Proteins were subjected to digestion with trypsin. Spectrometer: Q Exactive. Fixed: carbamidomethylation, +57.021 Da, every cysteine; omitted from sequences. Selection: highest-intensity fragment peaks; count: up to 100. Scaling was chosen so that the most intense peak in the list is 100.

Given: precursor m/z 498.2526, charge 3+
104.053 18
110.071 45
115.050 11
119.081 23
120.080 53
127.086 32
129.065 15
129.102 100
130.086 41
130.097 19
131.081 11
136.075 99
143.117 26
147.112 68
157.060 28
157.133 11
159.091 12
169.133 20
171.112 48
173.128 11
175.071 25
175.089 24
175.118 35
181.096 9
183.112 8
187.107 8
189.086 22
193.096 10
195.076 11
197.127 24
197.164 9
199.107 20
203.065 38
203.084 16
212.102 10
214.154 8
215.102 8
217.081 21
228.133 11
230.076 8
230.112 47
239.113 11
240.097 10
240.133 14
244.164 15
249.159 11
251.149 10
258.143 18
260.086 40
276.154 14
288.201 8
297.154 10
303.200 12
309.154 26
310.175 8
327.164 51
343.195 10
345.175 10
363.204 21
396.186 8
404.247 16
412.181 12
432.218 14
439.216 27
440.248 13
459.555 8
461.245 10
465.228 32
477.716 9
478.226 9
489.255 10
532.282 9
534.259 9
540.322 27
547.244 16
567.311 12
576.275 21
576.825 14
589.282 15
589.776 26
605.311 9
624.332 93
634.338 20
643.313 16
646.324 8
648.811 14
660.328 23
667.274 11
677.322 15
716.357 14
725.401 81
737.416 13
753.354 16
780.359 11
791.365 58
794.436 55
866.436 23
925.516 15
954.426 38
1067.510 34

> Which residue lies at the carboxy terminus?
Lysine (K).

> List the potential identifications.
  VPTQLYNTHYEK: 0.99

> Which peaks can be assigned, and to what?
110.071 = H immonium, 129.102 = y1-H2O, 130.086 = y1-NH3, 136.075 = Y immonium, 147.112 = y1, 169.133 = a2, 197.127 = b2, 258.143 = y2-H2O, 276.154 = y2, 309.154 = internal-PTQ-H2O, 327.164 = internal-PTQ, 343.195 = internal-TQL, 396.186 = y6^2, 439.216 = y3, 440.248 = internal-PTQL, 465.228 = y11^3, 477.716 = y7^2, 534.259 = y8^2, 576.275 = y4, 589.282 = y9-H2O^2, 589.776 = y9-NH3^2, 648.811 = y10^2, 677.322 = y5, 791.365 = y6, 954.426 = y7, 1067.510 = y8